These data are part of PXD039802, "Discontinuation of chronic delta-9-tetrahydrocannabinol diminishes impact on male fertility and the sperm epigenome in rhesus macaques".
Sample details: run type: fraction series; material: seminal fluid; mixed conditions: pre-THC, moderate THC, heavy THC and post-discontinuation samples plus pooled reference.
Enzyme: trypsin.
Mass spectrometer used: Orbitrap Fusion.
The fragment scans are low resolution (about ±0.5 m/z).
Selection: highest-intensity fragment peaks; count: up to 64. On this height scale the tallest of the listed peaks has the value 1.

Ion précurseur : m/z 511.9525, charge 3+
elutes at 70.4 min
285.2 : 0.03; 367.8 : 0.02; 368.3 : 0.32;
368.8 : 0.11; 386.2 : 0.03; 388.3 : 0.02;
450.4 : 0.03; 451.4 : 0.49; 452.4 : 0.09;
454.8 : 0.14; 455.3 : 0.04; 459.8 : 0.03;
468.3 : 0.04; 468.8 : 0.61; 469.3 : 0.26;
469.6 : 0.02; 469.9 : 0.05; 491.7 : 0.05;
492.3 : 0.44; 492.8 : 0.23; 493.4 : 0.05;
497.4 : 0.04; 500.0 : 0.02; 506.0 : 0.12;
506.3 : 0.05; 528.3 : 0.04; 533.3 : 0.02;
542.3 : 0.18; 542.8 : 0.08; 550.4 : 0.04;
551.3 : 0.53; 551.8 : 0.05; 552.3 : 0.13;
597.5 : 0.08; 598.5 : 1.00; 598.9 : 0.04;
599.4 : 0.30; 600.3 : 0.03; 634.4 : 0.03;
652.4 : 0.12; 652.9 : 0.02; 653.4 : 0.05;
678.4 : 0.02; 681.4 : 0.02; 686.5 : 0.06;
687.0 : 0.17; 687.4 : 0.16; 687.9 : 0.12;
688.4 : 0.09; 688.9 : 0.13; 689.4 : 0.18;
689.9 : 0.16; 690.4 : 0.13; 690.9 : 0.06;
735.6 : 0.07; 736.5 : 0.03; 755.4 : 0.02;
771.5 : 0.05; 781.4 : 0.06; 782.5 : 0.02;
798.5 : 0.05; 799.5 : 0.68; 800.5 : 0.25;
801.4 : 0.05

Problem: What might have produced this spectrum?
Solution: [+304.2071]-MDTFHFK[+304.2071]
Posterior probability: 0.98

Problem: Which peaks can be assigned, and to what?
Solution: 368.3 y3(2+); 451.4 y1; 452.4 y1 isotope; 468.8 b5(2+); 492.3 y5(2+); 506.0 parent-H2O(3+); 542.3 b6(2+); 551.3 b2; 598.5 y2; 634.4 b3-H2O; 652.4 b3; 735.6 y3; 736.5 y3 isotope; 781.4 b4-H2O; 782.5 b4-H2O isotope; 799.5 b4; 800.5 b4 isotope

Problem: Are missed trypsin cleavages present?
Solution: Count: 0.